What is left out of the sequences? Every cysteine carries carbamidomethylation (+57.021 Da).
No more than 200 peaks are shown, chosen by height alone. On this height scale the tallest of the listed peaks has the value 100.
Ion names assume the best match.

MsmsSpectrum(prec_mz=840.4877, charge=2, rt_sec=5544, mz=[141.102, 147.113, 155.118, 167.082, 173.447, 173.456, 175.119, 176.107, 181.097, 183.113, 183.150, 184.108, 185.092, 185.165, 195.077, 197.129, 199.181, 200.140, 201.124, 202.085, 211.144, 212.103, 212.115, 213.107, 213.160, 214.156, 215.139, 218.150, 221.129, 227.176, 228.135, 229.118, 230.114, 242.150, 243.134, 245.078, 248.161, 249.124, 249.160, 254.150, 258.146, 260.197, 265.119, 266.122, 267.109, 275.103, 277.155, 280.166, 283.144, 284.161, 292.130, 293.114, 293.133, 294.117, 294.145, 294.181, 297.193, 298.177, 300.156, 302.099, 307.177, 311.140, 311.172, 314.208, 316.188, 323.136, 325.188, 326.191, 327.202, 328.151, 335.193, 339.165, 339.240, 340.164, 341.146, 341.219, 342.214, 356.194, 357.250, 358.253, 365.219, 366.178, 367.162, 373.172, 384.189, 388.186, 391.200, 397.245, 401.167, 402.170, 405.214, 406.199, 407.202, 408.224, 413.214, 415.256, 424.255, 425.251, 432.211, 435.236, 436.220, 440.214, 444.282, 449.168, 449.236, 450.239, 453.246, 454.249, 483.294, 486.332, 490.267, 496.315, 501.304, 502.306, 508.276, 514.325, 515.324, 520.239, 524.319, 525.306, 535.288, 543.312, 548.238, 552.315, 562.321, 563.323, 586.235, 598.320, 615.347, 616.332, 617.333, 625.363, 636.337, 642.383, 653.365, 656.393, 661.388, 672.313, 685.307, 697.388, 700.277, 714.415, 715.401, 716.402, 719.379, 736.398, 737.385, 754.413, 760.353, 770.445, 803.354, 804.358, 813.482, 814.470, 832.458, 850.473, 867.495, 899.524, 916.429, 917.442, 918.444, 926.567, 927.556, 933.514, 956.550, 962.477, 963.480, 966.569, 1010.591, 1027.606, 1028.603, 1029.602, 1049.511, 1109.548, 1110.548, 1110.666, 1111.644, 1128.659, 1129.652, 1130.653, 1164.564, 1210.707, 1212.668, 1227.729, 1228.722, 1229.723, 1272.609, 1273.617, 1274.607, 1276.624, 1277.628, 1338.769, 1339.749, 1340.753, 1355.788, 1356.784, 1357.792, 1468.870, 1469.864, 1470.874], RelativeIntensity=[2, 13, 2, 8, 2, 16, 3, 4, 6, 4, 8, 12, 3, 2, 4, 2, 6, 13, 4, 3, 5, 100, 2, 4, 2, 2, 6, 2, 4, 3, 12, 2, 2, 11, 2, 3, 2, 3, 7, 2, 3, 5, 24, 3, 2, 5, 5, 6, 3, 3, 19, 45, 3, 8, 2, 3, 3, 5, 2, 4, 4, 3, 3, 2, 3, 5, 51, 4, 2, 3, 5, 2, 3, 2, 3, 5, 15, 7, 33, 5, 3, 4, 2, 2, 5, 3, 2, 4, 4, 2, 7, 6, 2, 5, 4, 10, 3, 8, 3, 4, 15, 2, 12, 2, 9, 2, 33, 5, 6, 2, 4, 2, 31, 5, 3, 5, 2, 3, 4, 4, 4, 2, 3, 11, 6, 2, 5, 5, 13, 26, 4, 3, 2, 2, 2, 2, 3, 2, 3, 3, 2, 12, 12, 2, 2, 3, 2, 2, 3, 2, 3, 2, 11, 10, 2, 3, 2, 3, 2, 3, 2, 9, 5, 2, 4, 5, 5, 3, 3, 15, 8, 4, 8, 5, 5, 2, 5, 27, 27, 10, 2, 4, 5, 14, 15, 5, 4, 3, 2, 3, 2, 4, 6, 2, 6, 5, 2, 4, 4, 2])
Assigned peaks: y1 147.113 | y2 260.197 | y3 357.250 | y4 444.282 | y5 501.304 | y6 615.347 | y7 714.415 | y8 813.482 | y9 926.567 | y11 1128.659 | y12 1227.729 | y13 1355.788 | y14 1468.870 | b2 212.103 | b3 325.188 | b4 453.246 | b5 552.315 | b6 653.365 | b7 754.413 | b8 867.495 | b9 966.569 | y3-H2O 339.240 | y5-H2O 483.294 | y6-NH3 598.320 | y7-NH3 697.388 | y10-NH3 1010.591 | y11-NH3 1111.644 | y12-NH3 1210.707 | y13-NH3 1338.769 | b2-NH3 195.077 | b3-H2O 307.177 | b4-H2O 435.236 | b4-NH3 436.220 | b5-NH3 535.288 | b6-NH3 636.337 | b7-H2O 736.398 | b7-NH3 737.385 | b8-NH3 850.473 | a2 184.108 | a3 297.193 | a4 425.251 | a5 524.319 | internal SP-H2O 167.082 | internal VT-H2O 183.113 | internal PI-CO 183.150 | internal SP 185.092 | internal LV-CO 185.165 | internal TL-H2O 197.129 | internal NL-CO 200.140 | internal VT 201.124 | internal PI 211.144 | internal LV 213.160 | internal LQ-CO 214.156 | internal TL 215.139 | internal NL 228.135 | internal LQ 242.150 | internal SPI-H2O 280.166 | internal SPI 298.177 | internal TLV 314.208 | internal TTL 316.188 | internal LQV 341.219 | internal NLQ 356.194 | internal VTTL 415.256 | b2 M+1 213.107 | b3 M+1 326.191 | y3 M+1 358.253 | b4 M+1 454.249 | y5 M+1 502.306 | y12 M+1 1228.722 | y12 M+2 1229.723 | y13 M+1 1356.784 | y13 M+2 1357.792 | y14 M+1 1469.864 | y14 M+2 1470.874
Possible peptides:
- PNLQVTTLVVNGSPIK: probable
Theoretical neutral mass: 1678.9618 Da; Precursor mass error: -0.5 ppm; Bond coverage: 14 of 15; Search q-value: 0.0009; Protein match: Large ribosomal subunit protein bL28 (rpmB, Q8RDR9); Location: 30-45; Observed mass: 1678.961 Da

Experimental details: Organism of origin: Fusobacterium nucleatum subsp. nucleatum ATCC 23726. For digestion, trypsin was used. Fragmentation by HCD; spectra measured on Orbitrap Fusion.